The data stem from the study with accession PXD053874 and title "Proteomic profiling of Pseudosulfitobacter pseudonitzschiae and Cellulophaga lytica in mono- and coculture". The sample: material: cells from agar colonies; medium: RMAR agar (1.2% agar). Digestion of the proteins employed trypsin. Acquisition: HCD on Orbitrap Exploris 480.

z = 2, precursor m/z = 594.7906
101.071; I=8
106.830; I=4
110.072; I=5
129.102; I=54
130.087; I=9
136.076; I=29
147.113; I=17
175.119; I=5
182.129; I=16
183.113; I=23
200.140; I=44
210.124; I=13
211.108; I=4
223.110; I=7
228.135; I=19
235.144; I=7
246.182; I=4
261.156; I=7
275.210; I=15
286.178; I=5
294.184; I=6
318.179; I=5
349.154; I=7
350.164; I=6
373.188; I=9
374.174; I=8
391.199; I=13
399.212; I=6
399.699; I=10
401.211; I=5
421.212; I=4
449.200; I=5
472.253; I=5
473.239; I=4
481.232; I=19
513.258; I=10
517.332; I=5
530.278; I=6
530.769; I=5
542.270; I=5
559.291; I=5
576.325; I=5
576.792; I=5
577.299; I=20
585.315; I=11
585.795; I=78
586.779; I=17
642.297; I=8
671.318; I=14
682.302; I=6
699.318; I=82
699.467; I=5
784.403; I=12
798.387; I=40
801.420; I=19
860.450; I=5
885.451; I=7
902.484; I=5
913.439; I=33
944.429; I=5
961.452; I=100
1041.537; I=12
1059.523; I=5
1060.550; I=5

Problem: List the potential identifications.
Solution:
1. QVYVGENHRS, probability 99%

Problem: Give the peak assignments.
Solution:
  101.071 a(1)
  110.072 imm(H)
  136.076 imm(Y)
  200.140 a(2)
  210.124 b(2)-H2O
  211.108 b(2)-NH3
  228.135 b(2)
  350.164 y(6)++
  373.188 b(3)-H2O
  374.174 b(3)-NH3
  391.199 b(3)
  399.212 y(3)
  399.699 y(7)++
  472.253 b(4)-H2O
  473.239 b(4)-NH3
  481.232 y(8)++
  513.258 y(4)
  530.769 y(9)++
  542.270 b(9)++
  585.795 precursor-H2O++
  642.297 y(5)
  682.302 y(6)-NH3
  699.318 y(6)
  798.387 y(7)
  944.429 y(8)-NH3
  961.452 y(8)